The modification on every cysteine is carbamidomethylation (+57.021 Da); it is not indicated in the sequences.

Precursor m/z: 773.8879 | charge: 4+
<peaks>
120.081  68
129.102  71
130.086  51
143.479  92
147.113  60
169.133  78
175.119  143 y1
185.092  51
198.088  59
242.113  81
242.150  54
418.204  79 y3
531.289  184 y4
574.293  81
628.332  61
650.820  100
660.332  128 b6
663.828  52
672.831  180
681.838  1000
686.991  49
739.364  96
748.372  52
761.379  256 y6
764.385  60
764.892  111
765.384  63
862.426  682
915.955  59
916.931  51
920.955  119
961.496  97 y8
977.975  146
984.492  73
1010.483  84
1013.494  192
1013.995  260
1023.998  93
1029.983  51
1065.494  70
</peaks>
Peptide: [Dimethyl]-GTLQTMMAENIRDNTELNAVTTELQDR (possible)

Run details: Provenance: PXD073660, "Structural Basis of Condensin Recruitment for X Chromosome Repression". Sample organism: Caenorhabditis elegans. Experimental condition: treatment: BS3 cross-linking; dose: 0.5 mM BS3; extract: in-gel trypsin digest of cross-linked bands. Protease used: trypsin. Data were collected on Orbitrap Ascend.